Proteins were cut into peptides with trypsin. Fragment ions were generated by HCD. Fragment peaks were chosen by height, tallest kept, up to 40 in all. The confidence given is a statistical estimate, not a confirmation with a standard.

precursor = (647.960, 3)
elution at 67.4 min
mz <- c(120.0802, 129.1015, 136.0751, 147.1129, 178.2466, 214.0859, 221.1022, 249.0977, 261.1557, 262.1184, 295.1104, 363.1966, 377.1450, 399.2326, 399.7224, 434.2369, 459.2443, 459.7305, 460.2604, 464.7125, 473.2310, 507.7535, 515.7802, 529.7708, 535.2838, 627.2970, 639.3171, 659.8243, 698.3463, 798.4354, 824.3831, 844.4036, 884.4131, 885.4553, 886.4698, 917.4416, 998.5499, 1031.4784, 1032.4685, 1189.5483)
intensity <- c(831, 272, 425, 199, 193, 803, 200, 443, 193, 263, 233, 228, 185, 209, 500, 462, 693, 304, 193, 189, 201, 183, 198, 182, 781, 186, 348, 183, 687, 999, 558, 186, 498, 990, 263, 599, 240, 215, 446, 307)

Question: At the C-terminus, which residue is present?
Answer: It is arginine (R).

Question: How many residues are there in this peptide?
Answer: 17 amino acid residues.

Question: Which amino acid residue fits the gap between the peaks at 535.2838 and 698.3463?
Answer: A gap of 163.0625 fits tyrosine (Y), residue mass 163.0633.

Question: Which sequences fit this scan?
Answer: FM(ox)TNDKGTFGEYTASTR
ID confidence: secure
Alternatives: none

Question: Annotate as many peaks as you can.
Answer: 120.0802 imm F, 136.0751 imm Y, 295.1104 b2, 363.1966 y3, 434.2369 y4, 535.2838 y5, 698.3463 y6, 824.3831 y15++, 884.4131 y8, 1031.4784 y9, 1189.5483 y11

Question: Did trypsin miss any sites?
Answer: 1, on the C-terminal side of K6.

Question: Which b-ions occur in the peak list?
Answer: b2.